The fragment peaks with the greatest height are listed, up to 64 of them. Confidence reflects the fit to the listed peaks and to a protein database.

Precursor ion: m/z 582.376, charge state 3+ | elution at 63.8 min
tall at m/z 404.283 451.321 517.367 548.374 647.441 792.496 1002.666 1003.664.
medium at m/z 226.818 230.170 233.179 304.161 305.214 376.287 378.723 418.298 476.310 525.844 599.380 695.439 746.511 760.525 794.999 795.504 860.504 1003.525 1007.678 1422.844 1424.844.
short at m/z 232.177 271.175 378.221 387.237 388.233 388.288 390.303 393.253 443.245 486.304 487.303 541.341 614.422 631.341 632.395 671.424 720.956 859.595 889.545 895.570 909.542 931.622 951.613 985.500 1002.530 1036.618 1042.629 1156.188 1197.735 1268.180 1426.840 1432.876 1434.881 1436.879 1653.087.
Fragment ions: 451.321 y1 | 548.374 y2 | 695.439 y3 | 909.542 y5 | 671.424 y6++ | 404.283 b1 | 951.613 b3 | 476.310 b3++ | 525.844 b4++ | 599.380 b5++ | 376.287 a1 | 305.214 cleaved tag
Sequence: [TMTpro]-VK[TMTpro]DVFPK[TMTpro] (confidence 99%)
Mods: a TMTpro tag on the N-terminus, a TMTpro tag on K2 and a TMTpro tag on K7; Species: Bdellovibrio bacteriovorus

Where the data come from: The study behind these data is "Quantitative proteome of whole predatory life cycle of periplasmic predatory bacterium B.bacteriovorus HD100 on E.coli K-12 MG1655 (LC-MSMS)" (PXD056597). Taxon: Bdellovibrio bacteriovorus HD100. Conditions of this sample: strain: HD100 and K-12 MG1655; material: cell pellet; genotype: wild type; medium: Ca/HEPES buffer. The peptides come from proteins digested with trypsin. The instrument used was Orbitrap Fusion Lumos.